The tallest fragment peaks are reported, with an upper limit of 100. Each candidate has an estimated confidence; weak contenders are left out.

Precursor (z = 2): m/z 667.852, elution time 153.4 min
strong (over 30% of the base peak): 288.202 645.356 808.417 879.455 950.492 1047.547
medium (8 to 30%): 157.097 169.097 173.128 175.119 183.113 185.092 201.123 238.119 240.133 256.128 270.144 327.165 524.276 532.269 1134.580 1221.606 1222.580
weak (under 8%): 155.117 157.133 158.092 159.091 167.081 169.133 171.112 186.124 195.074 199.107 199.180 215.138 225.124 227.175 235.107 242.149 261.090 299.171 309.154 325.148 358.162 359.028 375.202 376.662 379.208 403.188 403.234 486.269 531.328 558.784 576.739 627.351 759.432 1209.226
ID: ISSPAAYLEDLR (0.99)
Molecular formula: C59H95N15O20; Calculated mass: 1333.6878 Da; Share of listed intensity explained: 88%; Bond coverage: 11 of 11; Protein match: Glycine--tRNA ligase beta subunit (glyS, Q9I7B8); Residues: 195-206; Residues whose order the peaks leave open: none
Interpreted peaks:
157.097  internal-SP-28
158.092  y1-17
167.081  internal-SP-18
169.097  internal-PA
173.128  a2
175.119  y1
183.113  b2-18
185.092  internal-SP
201.123  b2
235.107  internal-AY
238.119  internal-SPA-18
240.133  internal-PAA
256.128  internal-SPA
270.144  b3-18
288.202  y2
327.165  internal-SPAA
358.162  internal-LED
403.234  y3
524.276  y9(2+)
532.269  y4
558.784  y10-18(2+)
627.351  y5-18
645.356  y5
808.417  y6
879.455  y7
950.492  y8
1047.547  y9
1134.580  y10
1221.606  y11

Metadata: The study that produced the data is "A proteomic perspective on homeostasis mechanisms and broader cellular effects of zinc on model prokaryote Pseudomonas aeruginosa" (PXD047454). Organism of origin: Pseudomonas aeruginosa PAO1. Conditions of this sample: material: cells; medium: M9 minimal medium; time: 16 h (mid-log phase). Cleavage enzyme: trypsin. Data acquired on Q Exactive.